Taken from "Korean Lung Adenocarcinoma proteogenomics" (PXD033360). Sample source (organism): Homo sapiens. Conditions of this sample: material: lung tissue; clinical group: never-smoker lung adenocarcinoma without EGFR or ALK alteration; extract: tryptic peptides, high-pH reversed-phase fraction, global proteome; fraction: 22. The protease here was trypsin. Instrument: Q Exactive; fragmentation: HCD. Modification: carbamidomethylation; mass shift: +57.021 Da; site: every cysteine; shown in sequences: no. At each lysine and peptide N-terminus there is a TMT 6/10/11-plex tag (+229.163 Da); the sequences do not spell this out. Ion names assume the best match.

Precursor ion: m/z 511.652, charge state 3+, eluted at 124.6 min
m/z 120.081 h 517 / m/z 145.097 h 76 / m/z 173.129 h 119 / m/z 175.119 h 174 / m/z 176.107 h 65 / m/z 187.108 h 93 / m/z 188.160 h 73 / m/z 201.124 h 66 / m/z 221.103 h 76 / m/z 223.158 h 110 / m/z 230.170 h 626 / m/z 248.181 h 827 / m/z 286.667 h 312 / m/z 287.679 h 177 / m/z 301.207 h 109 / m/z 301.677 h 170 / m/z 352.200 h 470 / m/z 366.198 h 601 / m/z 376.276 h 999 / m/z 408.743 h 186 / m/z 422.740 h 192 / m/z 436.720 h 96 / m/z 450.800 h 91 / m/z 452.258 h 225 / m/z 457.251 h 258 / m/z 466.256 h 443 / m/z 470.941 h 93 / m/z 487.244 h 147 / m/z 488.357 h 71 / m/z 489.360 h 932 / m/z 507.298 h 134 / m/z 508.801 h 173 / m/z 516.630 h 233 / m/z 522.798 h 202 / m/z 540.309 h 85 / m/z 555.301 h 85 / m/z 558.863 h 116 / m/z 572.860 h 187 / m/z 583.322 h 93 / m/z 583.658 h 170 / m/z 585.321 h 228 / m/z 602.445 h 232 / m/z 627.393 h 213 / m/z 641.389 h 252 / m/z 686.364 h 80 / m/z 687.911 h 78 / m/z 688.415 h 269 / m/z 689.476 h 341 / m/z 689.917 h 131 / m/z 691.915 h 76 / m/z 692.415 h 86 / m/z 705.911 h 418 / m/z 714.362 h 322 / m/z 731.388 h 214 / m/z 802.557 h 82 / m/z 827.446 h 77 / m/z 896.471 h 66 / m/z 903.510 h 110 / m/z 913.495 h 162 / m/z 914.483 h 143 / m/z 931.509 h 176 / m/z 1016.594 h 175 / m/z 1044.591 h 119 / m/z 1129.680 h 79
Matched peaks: 376.276 is y1 +K | 489.360 is y2 +L | 602.445 is y3 +L | 689.476 is y4 +S | 802.557 is y5 +L | 301.677 is b3(2+) +RSE | 731.388 is b4 +E | 366.198 is b4(2+) | 422.740 is b5(2+) +L | 931.509 is b6 +S | 466.256 is b6(2+) | 1044.591 is b7 +L | 522.798 is b7(2+) | 585.321 is b3-17 | 714.362 is b4-17 | 827.446 is b5-17 | 913.495 is b6-18 | 914.483 is b6-17 | 457.251 is b6-18(2+) | 903.510 is a6 | 1016.594 is a7 | 173.129 is internal LS-28 | 201.124 is internal LS | 230.170 is whole tag
Matches: {"RSEELSLLK": "99%"}
Modified residues: only the fixed ones | Formula: C62[13C]8H123N15[15N]2O20 | Calculated monoisotopic mass: 1531.9339 Da | Share of listed intensity explained: 50% | Bonds covered: 6 of 8 | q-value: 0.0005 | From protein: Fermitin family homolog 1 (FERMT1, Q9BQL6) | Neutral mass: 1531.934 Da | Residues whose order the peaks leave open: R1-E3